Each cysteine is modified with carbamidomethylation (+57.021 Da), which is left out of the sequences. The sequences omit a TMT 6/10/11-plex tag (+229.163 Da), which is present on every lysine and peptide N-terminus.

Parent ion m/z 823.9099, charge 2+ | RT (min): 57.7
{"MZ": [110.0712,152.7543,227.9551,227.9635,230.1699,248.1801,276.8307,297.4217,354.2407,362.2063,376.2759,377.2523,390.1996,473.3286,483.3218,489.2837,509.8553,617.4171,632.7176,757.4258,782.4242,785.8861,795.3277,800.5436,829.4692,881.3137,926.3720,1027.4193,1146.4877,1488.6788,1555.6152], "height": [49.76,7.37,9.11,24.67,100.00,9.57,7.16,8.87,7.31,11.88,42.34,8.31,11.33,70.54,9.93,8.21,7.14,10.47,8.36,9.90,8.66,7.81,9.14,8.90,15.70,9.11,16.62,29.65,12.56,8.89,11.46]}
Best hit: CGTCSMTFPK (prob. 99%)
Modified residues: only the fixed ones
Error: +1.2 ppm
Backbone bonds with an ion: 6 of 9
Residues whose order the peaks leave open: G2-S5
What each peak is:
ion	m/z
tag ion	230.1699
a1	362.2063
y1	376.2759
b1	390.1996
y2	473.3286
b5	795.3277
b6	926.3720
b7	1027.4193

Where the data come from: Species sampled: Drosophila melanogaster. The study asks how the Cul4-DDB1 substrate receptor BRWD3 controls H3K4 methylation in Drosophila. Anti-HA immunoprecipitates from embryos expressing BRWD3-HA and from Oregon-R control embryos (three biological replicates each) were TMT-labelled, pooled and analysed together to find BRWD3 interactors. Sample conditions: material: embryos; time: 18-24 h after egg laying; extract: anti-HA immunoprecipitation; mixed conditions: BRWD3-HA IP and Oregon-R control IP, 3 replicates each. The protease used was trypsin. MS instrument: Orbitrap Fusion | fragmentation: HCD.